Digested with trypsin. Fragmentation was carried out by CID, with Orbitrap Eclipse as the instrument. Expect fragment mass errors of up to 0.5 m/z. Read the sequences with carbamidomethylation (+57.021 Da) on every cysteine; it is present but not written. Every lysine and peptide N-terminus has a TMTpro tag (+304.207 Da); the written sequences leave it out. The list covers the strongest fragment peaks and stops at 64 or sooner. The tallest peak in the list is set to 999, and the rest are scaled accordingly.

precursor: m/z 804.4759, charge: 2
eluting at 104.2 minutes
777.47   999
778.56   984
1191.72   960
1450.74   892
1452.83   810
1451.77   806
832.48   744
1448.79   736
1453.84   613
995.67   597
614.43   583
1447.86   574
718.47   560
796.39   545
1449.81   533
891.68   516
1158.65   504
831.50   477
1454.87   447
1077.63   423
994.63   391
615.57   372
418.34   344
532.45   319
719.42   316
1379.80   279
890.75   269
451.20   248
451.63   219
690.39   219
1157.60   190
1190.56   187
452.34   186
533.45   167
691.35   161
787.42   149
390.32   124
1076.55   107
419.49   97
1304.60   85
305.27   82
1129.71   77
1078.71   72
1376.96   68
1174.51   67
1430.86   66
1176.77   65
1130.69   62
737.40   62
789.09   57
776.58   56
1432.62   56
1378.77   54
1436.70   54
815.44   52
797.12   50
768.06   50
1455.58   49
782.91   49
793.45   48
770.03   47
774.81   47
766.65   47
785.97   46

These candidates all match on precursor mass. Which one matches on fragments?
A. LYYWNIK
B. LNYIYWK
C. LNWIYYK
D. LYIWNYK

C fits best.

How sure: 99%
Assignments: 390.32 -> a1, 418.34 -> b1, 419.49 -> b1 13C, 451.20 -> y1, 532.45 -> b2, 614.43 -> y2, 690.39 -> a3, 718.47 -> b3, 719.42 -> b3 13C, 777.47 -> y3, 831.50 -> b4, 890.75 -> y4, 994.63 -> b5, 1076.55 -> y5, 1129.71 -> a6, 1157.60 -> b6, 1190.56 -> y6